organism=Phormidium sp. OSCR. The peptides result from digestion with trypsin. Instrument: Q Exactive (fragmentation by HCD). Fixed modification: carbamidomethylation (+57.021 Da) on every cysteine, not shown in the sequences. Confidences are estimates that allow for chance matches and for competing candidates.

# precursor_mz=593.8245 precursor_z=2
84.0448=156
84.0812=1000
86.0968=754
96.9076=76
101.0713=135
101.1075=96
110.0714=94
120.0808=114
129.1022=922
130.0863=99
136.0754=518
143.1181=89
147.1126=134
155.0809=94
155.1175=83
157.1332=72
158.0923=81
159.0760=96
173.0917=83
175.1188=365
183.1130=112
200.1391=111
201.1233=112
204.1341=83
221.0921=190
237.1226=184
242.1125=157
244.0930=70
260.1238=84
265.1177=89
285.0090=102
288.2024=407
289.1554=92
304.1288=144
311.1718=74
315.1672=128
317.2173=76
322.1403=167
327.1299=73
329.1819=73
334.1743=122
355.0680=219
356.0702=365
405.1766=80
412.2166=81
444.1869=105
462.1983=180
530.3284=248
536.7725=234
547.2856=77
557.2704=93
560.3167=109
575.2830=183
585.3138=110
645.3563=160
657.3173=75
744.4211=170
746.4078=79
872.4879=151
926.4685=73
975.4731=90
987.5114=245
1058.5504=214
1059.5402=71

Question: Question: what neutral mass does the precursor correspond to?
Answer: The expression (m/z − 1.00728) × 2 evaluates to 1185.634 Da.

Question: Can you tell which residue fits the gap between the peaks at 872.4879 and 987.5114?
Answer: It works out to 115.0235, which fits aspartate (D) (residue mass 115.0269).

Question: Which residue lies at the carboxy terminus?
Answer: Arginine, i.e. R.

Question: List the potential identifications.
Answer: KADQVDLEIR (confidence 99%)

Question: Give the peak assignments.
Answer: {"175.1188": "y(1)+", "288.2024": "y(2)+", "530.3284": "y(4)+", "645.3563": "y(5)+", "744.4211": "y(6)+", "872.4879": "y(7)+", "987.5114": "y(8)+", "1058.5504": "y(9)+", "200.1391": "b(2)+", "315.1672": "b(3)+", "657.3173": "b(6)+", "158.0923": "y(1)-NH3+", "183.1130": "b(2)-NH3+", "101.1075": "a(1)+", "585.3138": "parent-NH3++", "84.0448": "E-H2O immonium", "84.0812": "K-NH3 immonium", "86.0968": "L/I immonium", "101.0713": "Q immonium"}

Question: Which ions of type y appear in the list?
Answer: y1, y2, y4, y5, y6, y7, y8 and y9.

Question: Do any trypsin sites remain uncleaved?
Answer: The chain stayed uncut after K1, which makes 1.